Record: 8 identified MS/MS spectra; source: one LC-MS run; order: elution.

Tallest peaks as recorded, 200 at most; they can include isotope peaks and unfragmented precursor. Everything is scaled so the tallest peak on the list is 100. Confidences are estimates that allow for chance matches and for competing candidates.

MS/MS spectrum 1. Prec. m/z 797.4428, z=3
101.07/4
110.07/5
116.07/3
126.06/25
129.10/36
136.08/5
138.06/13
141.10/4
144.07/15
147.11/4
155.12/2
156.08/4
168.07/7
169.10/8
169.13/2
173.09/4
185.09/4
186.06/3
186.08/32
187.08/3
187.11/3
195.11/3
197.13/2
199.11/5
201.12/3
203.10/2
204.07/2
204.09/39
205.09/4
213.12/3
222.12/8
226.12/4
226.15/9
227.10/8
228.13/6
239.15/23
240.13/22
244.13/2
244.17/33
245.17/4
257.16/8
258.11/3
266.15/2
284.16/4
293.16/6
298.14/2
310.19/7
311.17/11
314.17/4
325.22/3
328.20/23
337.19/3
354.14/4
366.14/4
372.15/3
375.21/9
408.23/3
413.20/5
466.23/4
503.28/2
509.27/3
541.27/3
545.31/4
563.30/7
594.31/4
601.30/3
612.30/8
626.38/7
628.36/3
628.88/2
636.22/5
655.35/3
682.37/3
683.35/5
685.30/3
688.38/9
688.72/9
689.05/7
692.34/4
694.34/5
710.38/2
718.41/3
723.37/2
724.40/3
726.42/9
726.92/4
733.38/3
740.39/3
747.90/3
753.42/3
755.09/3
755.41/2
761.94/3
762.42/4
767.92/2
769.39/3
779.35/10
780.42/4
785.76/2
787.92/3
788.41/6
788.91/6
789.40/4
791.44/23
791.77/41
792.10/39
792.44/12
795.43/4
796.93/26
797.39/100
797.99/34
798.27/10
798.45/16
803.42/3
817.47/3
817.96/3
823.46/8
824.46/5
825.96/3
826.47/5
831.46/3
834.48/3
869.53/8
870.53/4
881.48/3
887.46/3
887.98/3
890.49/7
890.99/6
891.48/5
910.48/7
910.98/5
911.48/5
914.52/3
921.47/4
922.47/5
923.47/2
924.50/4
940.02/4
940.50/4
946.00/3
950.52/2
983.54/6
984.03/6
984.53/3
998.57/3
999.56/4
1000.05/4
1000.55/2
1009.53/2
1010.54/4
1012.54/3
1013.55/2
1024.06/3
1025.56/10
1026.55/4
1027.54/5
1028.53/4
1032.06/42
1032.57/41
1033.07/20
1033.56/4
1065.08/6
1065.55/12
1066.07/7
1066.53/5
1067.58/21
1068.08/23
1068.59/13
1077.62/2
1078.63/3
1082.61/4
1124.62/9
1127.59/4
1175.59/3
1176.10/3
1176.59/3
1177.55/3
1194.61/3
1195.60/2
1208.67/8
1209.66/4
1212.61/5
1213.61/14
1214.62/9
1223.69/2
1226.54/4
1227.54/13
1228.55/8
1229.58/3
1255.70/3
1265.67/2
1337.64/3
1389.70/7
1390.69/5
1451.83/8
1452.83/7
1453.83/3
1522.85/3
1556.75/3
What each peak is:
147.11: y1 +K
244.17: y2 +P
375.21: y3 +M
545.31: y5 +AV
869.53: y8 +PKV
998.57: y9 +E
1255.70: y11 +KE
628.36: y11++
1451.83: y13 +PV
726.42: y13++
1522.85: y14 +A
761.94: y14++
825.96: y15++ +Q
890.49: y16++ +E
940.02: y17++ +V
983.54: y18++ +S
1032.06: y19++ +P
688.38: y19+++
1067.58: y20++ +A
257.16: b2 +QK
328.20: b3 +A
740.39: b7
129.10: y1-H2O
226.15: y2-H2O
753.42: y14-NH3++
881.48: y16-H2O++
239.15: b2-H2O
240.13: b2-NH3
310.19: b3-H2O
311.17: b3-NH3
408.23: b4-NH3
723.37: b7-NH3
921.47: b9-H2O
922.47: b9-NH3
950.52: b18-NH3++
999.56: b19-H2O++
1065.08: b20-H2O++
101.07: a1
791.44: prec-H2O+++
791.77: prec-NH3+++
141.10: int AP-CO
169.10: int AP
169.13: int PV-CO
185.09: int PS
187.11: int SV
197.13: int PV
199.11: int EP-CO
227.10: int EP
258.11: int EQ
266.15: int PSV-H2O
284.16: int PSV
325.22: int PVK
413.20: int PSVE
612.30: int PSVEQA
245.17: y2 M+1
688.72: y19+++ M+1
689.05: y19+++ M+2
726.92: y13++ M+1
792.10: prec-NH3+++ M+1
792.44: prec-NH3+++ M+2
826.47: y15++ M+1
870.53: y8 M+1
890.99: y16++ M+1
891.48: y16++ M+2
923.47: b9-NH3 M+1
1000.05: b19-H2O++ M+1
1000.55: b19-H2O++ M+2
1032.57: y19++ M+1
1033.07: y19++ M+2
1068.08: y20++ M+1
1068.59: y20++ M+2
1452.83: y13 M+1
1453.83: y13 M+2
Best hit: QKAPSVEQAPVKEEPKVAVMPK (prob. 0.99)
Precursor mass error: +1.1 ppm; Order taken from the database: Q1-K2, P10-V11, K12-E13, P15-V17, A18-V19

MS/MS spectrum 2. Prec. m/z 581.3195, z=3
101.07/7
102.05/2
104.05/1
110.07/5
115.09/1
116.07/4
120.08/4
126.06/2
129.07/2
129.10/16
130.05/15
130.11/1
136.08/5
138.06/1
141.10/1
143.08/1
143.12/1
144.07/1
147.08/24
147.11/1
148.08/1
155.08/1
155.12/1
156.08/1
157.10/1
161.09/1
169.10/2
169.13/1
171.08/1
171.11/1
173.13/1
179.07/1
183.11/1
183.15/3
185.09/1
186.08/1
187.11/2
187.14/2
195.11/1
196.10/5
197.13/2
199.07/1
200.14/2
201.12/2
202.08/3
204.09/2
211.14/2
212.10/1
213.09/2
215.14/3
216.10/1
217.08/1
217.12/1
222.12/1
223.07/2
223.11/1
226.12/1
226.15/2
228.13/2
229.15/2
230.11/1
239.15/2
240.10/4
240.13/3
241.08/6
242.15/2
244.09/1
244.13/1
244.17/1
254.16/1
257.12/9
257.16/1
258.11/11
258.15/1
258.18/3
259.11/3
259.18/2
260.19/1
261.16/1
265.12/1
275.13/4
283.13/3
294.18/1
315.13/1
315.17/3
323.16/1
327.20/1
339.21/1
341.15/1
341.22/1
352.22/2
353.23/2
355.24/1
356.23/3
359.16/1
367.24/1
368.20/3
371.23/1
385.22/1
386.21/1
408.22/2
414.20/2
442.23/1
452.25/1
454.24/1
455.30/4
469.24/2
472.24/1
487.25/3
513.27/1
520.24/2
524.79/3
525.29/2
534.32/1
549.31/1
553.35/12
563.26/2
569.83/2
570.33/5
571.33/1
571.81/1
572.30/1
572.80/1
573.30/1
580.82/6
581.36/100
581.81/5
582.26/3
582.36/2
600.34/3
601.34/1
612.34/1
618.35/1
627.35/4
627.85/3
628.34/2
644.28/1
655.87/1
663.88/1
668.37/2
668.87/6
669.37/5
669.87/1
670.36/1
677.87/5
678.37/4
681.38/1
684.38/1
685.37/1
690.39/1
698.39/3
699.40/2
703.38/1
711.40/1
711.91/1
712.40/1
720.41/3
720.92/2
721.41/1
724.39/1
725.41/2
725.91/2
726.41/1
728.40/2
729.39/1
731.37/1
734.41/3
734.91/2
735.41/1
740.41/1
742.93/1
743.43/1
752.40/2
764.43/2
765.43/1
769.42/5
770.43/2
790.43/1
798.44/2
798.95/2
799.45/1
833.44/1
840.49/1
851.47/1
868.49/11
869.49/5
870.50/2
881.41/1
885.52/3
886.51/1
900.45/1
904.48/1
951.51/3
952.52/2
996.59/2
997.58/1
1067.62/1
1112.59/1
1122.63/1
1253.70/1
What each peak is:
147.08: y1 +Q
275.13: y2 +Q
257.16: b2 +KQ
356.23: b3 +V
455.30: b4 +V
570.33: b5 +D
698.39: b6 +Q
769.42: b7 +A
385.22: b7++
868.49: b8 +V
996.59: b9 +K
1067.62: b10 +A
534.32: b10++
569.83: b11++ +A
1253.70: b12 +D
627.35: b12++
677.87: b13++ +T
734.41: b14++ +L
798.44: b15++ +Q
129.07: y1-H2O
130.05: y1-NH3
257.12: y2-H2O
258.11: y2-NH3
472.24: y4-NH3
239.15: b2-H2O
240.13: b2-NH3
120.08: b2-H2O++
339.21: b3-NH3
752.40: b7-NH3
851.47: b8-NH3
618.35: b12-H2O++
668.87: b13-H2O++
725.41: b14-H2O++
315.13: int DQA
327.20: int QVV
386.21: int KAAD
414.20: int VDQA
442.23: int QVVD
101.07: immonium Q
148.08: y1 M+1
627.85: b12++ M+1
628.34: b12++ M+2
669.37: b13-H2O++ M+1
669.87: b13-H2O++ M+2
678.37: b13++ M+1
725.91: b14-H2O++ M+1
726.41: b14-H2O++ M+2
798.95: b15++ M+1
799.45: b15++ M+2
869.49: b8 M+1
870.50: b8 M+2
Best hit: KQVVDQAVKAADTLQQ (prob. 0.99)
Precursor mass error: -0.2 ppm; Order taken from the database: K1-Q2

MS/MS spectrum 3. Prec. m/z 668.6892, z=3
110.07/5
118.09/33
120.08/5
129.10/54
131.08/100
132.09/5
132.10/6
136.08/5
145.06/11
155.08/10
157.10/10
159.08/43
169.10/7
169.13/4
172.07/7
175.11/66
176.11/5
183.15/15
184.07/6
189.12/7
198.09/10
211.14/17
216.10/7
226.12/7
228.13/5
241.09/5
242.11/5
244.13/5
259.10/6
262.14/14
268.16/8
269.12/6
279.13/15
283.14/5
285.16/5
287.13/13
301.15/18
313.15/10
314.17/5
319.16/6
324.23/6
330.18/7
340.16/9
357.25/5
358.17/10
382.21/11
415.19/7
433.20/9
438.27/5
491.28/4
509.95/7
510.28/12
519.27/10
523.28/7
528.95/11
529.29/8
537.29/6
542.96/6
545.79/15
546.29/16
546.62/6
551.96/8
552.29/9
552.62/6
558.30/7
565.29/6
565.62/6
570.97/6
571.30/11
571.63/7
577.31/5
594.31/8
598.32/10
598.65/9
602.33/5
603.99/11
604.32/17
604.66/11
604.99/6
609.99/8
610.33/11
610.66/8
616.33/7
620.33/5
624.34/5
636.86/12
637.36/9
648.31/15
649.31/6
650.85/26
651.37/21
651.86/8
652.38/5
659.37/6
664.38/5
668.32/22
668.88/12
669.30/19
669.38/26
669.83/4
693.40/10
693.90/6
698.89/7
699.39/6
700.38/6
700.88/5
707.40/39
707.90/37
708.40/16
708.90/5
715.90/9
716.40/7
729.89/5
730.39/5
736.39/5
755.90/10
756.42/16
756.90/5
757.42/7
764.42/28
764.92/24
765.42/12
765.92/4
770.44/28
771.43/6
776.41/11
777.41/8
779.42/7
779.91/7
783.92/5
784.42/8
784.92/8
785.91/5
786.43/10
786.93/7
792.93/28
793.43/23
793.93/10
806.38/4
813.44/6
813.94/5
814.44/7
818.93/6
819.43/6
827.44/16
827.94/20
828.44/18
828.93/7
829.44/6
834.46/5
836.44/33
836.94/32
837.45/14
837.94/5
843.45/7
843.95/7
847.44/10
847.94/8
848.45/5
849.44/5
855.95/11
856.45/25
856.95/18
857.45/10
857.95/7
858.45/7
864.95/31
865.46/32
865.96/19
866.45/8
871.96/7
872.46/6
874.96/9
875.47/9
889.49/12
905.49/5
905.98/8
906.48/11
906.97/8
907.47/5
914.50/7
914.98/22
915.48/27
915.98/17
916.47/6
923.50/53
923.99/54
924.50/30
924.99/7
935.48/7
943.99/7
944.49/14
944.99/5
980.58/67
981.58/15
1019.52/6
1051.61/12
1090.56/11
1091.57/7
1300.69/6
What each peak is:
118.09: y1 +V
175.11: y2 +G
262.14: y3 +S
319.16: y4 +G
433.20: y5 +N
546.29: y6 +L
659.37: y7 +L
756.42: y8 +P
874.96: y17++
923.50: y18++ +P
159.08: b2 +SA
313.15: b4 +PG
806.38: b8
729.89: b14++
786.43: b15++ +L
843.45: b16++ +N
871.96: b17++ +G
943.99: b19++ +SG
157.10: y2-H2O
244.13: y3-H2O
301.15: y4-H2O
415.19: y5-H2O
914.98: y18-NH3++
906.48: b18-H2O++
935.48: b19-NH3++
131.08: a2
228.13: a3
285.16: a4
226.12: int APG
241.09: int NGS-H2O
259.10: int NGS
268.16: int PGL
324.23: int PLL
382.21: int PGLN
438.27: int PLLN
519.27: int PGLNH
648.31: int PGLNHE
110.07: immonium H
132.09: a2 M+1
176.11: y2 M+1
649.31: int PGLNHE M+1
730.39: b14++ M+1
757.42: y8 M+1
786.93: b15++ M+1
843.95: b16++ M+1
872.46: b17++ M+1
906.97: b18-H2O++ M+1
907.47: b18-H2O++ M+2
915.48: y18-NH3++ M+1
915.98: y18-NH3++ M+2
916.47: y18-NH3++ M+3
923.99: y18++ M+1
924.50: y18++ M+2
924.99: y18++ M+3
944.49: b19++ M+1
944.99: b19++ M+2
Best hit: SAPGLNHEKKDAPLLNGSGV (prob. 0.99)
Precursor mass error: +1.1 ppm; Order taken from the database: S1-A2, L5-E8, K9-A12

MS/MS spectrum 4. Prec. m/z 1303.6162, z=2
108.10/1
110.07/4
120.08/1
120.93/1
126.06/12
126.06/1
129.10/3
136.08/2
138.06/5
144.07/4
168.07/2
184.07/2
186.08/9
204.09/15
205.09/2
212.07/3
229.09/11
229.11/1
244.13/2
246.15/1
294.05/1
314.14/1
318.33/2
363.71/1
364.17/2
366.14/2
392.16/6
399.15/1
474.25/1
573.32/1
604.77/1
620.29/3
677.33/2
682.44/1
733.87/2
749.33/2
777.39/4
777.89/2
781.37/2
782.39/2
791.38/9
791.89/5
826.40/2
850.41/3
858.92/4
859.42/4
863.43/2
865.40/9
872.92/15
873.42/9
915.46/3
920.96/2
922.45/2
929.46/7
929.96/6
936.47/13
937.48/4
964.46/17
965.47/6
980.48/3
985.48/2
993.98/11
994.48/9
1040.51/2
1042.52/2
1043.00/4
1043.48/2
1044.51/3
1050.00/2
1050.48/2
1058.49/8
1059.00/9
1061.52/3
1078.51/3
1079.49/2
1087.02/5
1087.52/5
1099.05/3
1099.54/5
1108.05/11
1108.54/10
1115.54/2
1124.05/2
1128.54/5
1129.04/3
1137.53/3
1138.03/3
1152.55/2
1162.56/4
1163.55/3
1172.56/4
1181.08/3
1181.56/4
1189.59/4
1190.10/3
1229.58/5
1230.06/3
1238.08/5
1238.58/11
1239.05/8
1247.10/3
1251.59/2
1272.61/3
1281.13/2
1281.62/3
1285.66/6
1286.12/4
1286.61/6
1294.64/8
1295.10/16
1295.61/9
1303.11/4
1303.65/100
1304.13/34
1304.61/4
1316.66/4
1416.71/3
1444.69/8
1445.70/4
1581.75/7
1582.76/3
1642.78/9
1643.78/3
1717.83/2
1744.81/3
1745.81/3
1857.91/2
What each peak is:
246.15: y2 +NL
620.29: y6
749.33: y7 +E
1162.56: y10 +HYI
1642.78: y15
1108.05: y20++
1189.59: y21++ +Y
229.09: b2 +NN
392.16: b3 +Y
865.40: b7
964.46: b8 +V
1061.52: b9 +P
1316.66: b12 +PGT
1444.69: b13 +Q
1581.75: b14 +H
791.38: b14++
1744.81: b15 +Y
872.92: b15++
1857.91: b16 +I
929.46: b16++
993.98: b17++ +E
1058.49: b18++ +E
1087.02: b19++ +G
1137.53: b20++ +T
1238.08: b22++ +SN
1272.61: y11-H2O
1099.05: y20-H2O++
1181.08: y21-NH3++
212.07: b2-NH3
1044.51: b9-NH3
782.39: b14-H2O++
920.96: b16-NH3++
985.48: b17-NH3++
1050.00: b18-NH3++
1078.51: b19-NH3++
1128.54: b20-H2O++
1172.56: b21-NH3++
1229.58: b22-NH3++
364.17: a3
936.47: a8
1416.71: a13
1294.64: prec-H2O++
1295.10: prec-NH3++
474.25: int PGYR
573.32: int PGYRV
110.07: immonium H
136.08: immonium Y
873.42: b15++ M+1
929.96: b16++ M+1
937.48: a8 M+1
965.47: b8 M+1
994.48: b17++ M+1
1059.00: b18++ M+1
1087.52: b19++ M+1
1099.54: y20-H2O++ M+1
1129.04: b20-H2O++ M+1
1138.03: b20++ M+1
1163.55: y10 M+1
1190.10: y21++ M+1
1238.58: b22++ M+1
1295.61: prec-NH3++ M+1
1445.70: b13 M+1
1582.76: b14 M+1
1643.78: y15 M+1
1745.81: b15 M+1
Best hit: NNYPGYRVPPGTQHYIEEGTSNL (prob. 0.99)
Precursor mass error: -0.7 ppm; Order taken from the database: P4-R7, P10-T12

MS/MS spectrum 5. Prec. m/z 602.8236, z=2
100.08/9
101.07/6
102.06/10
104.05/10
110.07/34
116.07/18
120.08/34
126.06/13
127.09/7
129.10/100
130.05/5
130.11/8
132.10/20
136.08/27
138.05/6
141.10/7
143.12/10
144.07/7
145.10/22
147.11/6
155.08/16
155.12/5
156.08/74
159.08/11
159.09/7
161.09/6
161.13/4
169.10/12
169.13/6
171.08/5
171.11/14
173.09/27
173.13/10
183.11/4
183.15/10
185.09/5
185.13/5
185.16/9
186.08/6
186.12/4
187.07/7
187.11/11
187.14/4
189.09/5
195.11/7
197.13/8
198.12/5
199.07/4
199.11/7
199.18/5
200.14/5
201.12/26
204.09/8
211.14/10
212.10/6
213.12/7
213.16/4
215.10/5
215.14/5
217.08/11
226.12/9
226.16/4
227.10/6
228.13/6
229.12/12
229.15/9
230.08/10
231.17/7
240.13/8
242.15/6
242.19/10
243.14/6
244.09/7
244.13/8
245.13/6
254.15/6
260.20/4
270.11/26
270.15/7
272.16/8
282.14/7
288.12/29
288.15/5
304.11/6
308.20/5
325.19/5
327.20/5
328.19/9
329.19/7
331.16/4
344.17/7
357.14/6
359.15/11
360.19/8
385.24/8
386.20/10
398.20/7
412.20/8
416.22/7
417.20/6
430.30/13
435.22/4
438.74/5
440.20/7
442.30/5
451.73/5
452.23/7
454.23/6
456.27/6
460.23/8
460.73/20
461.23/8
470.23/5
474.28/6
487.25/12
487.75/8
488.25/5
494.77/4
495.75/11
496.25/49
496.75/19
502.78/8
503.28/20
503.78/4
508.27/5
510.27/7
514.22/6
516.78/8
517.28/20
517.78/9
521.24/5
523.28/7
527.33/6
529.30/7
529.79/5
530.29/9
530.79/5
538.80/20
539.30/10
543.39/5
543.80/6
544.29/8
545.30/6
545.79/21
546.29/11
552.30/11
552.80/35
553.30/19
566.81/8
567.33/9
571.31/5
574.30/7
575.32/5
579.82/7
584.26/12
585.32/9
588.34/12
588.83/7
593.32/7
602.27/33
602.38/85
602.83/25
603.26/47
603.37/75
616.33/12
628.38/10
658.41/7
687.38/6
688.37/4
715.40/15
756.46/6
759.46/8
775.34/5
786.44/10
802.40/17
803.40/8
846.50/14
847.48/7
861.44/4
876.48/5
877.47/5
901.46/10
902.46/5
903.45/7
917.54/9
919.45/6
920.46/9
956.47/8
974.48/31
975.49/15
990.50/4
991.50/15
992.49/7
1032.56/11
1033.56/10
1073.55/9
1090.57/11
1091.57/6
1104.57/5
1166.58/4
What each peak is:
132.10: y1 +L
231.17: y2 +V
430.30: y4 +KA
543.39: y5 +L
658.41: y6 +D
759.46: y7 +T
846.50: y8 +S
917.54: y9 +A
1032.56: y10 +D
516.78: y10++
173.09: b2 +AT
288.12: b3 +D
359.15: b4 +A
775.34: b8
903.45: b9 +K
452.23: b9++
974.48: b10 +A
1073.55: b11 +V
213.16: y2-H2O
508.27: y10-NH3++
155.08: b2-H2O
270.11: b3-H2O
956.47: b10-H2O
145.10: a2
331.16: a4
304.11: int STD
417.20: int STDL
1033.56: y10 M+1
Best hit: ATDASTDLKAVL (prob. 0.99)
Precursor mass error: -1.7 ppm; Order taken from the database: A1-T2

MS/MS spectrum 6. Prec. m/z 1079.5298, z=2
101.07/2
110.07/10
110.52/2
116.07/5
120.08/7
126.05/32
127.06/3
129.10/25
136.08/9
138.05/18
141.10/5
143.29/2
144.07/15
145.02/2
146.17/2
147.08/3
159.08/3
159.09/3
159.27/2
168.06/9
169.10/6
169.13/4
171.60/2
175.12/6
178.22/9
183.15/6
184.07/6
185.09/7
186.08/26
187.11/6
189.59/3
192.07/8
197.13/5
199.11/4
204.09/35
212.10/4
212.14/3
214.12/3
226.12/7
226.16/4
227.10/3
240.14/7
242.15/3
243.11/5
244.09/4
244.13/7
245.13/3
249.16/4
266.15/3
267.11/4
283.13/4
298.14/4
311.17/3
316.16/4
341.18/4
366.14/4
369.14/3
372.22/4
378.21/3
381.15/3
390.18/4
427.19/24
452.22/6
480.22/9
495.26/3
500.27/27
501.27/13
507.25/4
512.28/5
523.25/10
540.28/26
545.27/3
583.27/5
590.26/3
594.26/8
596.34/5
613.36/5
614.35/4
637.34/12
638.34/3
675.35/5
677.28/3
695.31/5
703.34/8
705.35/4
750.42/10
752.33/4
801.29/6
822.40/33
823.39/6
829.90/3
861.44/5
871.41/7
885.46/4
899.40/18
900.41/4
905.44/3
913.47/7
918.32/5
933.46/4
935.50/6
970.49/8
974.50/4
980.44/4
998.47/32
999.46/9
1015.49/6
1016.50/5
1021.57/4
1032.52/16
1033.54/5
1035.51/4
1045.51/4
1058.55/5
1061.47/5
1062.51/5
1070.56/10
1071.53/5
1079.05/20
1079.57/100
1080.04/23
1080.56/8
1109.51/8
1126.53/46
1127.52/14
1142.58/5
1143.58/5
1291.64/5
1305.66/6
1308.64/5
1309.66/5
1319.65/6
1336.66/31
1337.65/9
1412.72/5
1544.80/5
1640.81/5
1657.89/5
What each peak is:
283.13: y2 +YT
822.40: y8
1032.52: y10 +PL
267.11: b2 +HE
381.15: b3 +N
480.22: b4 +V
594.26: b5 +N
695.31: b6 +T
752.33: b7 +G
899.40: b8 +F
998.47: b9 +V
1126.53: b10 +Q
1336.66: b12 +PL
378.21: y3-H2O
507.25: y4-NH3
1142.58: y11-H2O
1109.51: b10-NH3
1319.65: b12-NH3
871.41: a8
243.11: int GGQ
427.19: int PSGGQ
540.28: int PSGGQI
101.07: immonium Q
110.07: immonium H
120.08: immonium F
136.08: immonium Y
900.41: b8 M+1
999.46: b9 M+1
1143.58: y11-H2O M+1
1337.65: b12 M+1
Best hit: HENVNTGFVQPLPSGGQIYT (prob. 0.99)
Precursor mass error: -1.9 ppm; Order taken from the database: H1-E2, P11-L12, P13-I18, Y19-T20

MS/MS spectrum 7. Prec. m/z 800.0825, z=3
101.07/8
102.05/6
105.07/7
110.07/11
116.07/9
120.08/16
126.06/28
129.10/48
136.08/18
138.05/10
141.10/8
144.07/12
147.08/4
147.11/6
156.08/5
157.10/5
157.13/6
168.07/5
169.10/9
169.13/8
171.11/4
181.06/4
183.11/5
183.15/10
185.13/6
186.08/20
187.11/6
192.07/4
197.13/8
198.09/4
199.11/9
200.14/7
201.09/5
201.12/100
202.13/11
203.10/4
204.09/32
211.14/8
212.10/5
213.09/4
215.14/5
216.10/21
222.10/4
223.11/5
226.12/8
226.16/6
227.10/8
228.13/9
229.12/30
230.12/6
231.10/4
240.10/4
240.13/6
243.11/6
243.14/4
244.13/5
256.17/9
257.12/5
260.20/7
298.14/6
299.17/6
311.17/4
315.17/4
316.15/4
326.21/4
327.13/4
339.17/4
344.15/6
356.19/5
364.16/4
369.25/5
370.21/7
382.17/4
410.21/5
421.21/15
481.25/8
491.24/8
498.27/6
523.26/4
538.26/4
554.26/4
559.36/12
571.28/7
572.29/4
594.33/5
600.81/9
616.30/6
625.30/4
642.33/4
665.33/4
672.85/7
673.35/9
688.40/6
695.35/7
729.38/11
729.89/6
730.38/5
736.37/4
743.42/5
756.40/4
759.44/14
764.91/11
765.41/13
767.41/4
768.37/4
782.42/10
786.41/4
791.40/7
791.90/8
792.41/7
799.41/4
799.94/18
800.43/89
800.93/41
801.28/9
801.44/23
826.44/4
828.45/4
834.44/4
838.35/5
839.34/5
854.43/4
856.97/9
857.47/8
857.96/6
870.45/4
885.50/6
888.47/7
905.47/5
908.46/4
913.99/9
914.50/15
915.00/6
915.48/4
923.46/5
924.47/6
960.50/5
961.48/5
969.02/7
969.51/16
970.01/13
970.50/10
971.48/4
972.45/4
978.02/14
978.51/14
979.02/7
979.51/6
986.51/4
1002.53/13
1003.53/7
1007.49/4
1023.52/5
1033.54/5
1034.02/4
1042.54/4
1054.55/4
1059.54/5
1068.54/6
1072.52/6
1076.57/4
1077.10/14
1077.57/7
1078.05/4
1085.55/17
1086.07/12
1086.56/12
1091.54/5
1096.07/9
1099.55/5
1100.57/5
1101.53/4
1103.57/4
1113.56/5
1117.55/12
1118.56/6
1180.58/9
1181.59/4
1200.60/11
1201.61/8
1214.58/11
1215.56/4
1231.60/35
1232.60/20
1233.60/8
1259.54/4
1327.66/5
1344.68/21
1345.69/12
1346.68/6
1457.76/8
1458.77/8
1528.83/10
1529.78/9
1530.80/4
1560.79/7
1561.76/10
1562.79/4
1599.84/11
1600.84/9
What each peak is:
147.11: y1 +K
260.20: y2 +I
559.36: y5 +GNK
688.40: y6 +E
759.44: y7 +A
1002.53: y9 +NE
1117.55: y10 +D
1231.60: y11 +N
616.30: y11++
1344.68: y12 +I
672.85: y12++
1457.76: y13 +L
729.38: y13++
764.91: y14++ +A
1599.84: y15 +A
856.97: y16++ +L
913.99: y17++ +N
978.02: y18++ +Q
1085.55: y20++ +SQ
229.12: b2 +DI
316.15: b3 +S
1054.55: b10
129.10: y1-H2O
1099.55: y10-H2O
1214.58: y11-NH3
1327.66: y12-NH3
791.90: y15-NH3++
905.47: y17-NH3++
969.02: y18-H2O++
969.51: y18-NH3++
1033.54: y19-NH3++
1076.57: y20-H2O++
298.14: b3-H2O
554.26: b5-H2O
923.46: b9-H2O
201.12: a2
256.17: int LAA
299.17: int NLA
344.15: int SQQ
356.19: int QNL
369.25: int LAAL
370.21: int NLAA
101.07: immonium Q
102.05: immonium E
202.13: a2 M+1
673.35: y12++ M+1
729.89: y13++ M+1
765.41: y14++ M+1
792.41: y15-NH3++ M+1
857.47: y16++ M+1
914.50: y17++ M+1
915.00: y17++ M+2
970.01: y18-NH3++ M+1
978.51: y18++ M+1
979.02: y18++ M+2
1003.53: y9 M+1
1232.60: y11 M+1
1233.60: y11 M+2
1345.69: y12 M+1
1346.68: y12 M+2
1458.77: y13 M+1
1600.84: y15 M+1
Best hit: DISQQNLAALINDNEAEGNKIK (prob. 0.99)
Precursor mass error: +5.0 ppm; Order taken from the database: D1-I2, N14-E15, G18-K20

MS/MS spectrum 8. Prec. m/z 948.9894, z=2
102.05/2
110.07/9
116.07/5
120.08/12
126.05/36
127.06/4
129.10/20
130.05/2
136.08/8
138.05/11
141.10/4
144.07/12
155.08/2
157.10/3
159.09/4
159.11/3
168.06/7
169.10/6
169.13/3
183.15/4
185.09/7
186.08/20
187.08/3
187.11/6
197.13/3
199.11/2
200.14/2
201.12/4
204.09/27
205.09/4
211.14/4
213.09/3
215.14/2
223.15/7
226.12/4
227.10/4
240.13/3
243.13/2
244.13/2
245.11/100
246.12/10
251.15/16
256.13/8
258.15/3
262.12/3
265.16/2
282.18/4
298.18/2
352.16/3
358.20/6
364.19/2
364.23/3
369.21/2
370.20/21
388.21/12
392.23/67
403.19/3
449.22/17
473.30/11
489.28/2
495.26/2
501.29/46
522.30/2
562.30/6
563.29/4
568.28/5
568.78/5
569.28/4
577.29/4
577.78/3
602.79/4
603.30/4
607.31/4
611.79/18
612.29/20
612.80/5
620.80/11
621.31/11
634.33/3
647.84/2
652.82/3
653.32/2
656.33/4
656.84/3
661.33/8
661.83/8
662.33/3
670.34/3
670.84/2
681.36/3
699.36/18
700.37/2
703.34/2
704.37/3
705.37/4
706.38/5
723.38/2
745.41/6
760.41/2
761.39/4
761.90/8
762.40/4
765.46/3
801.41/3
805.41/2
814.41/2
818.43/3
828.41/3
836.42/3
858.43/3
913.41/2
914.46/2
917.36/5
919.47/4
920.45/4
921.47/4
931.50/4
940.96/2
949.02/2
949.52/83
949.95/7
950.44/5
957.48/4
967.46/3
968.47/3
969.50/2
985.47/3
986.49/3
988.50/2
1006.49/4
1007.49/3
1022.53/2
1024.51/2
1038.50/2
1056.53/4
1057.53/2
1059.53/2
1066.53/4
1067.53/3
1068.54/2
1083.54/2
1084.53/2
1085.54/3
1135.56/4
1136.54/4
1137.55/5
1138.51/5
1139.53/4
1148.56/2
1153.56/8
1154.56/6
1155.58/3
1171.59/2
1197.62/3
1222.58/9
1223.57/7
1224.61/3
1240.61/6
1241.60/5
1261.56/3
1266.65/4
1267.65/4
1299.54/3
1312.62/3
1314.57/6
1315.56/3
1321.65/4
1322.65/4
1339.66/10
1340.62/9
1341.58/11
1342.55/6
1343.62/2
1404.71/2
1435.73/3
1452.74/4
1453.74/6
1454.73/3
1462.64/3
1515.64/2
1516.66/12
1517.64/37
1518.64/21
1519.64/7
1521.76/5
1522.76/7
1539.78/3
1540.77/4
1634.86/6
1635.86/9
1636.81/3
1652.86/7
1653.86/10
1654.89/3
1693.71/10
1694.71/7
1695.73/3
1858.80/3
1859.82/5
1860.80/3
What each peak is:
245.11: y2 +PE
358.20: y3 +L
185.09: b2 +SP
256.13: b3 +A
704.37: b7
805.41: b8 +T
919.47: b9 +N
1006.49: b10 +S
1153.56: b11 +F
577.29: b11++
1240.61: b12 +S
620.80: b12++
1339.66: b13 +V
670.34: b13++
1452.74: b14 +L
1539.78: b15 +S
1652.86: b16 +L
130.05: y1-H2O
227.10: y2-H2O
988.50: b10-H2O
1135.56: b11-H2O
1136.54: b11-NH3
568.28: b11-H2O++
1222.58: b12-H2O
611.79: b12-H2O++
612.29: b12-NH3++
1321.65: b13-H2O
661.33: b13-H2O++
661.83: b13-NH3++
1435.73: b14-NH3
1521.76: b15-H2O
1522.76: b15-NH3
761.39: b15-H2O++
1634.86: b16-H2O
818.43: b16-NH3++
157.10: a2
282.18: int APL
298.18: int SLP
102.05: immonium E
110.07: immonium H
120.08: immonium F
246.12: y2 M+1
568.78: b11-H2O++ M+1
621.31: b12++ M+1
662.33: b13-NH3++ M+1
670.84: b13++ M+1
1007.49: b10 M+1
1137.55: b11-NH3 M+1
1154.56: b11 M+1
1241.60: b12 M+1
1322.65: b13-H2O M+1
1453.74: b14 M+1
1454.73: b14 M+2
1635.86: b16-H2O M+1
1653.86: b16 M+1
Best hit: SPAPLTHTNSFSVLSLPE (prob. 0.99)
Precursor mass error: +0.7 ppm; Order taken from the database: S1-P2, P4-H7, P17-E18

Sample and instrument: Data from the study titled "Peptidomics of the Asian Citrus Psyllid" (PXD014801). Source organism: Diaphorina citri. There was no protease digestion in this experiment. Analysis was carried out on Orbitrap Fusion Lumos.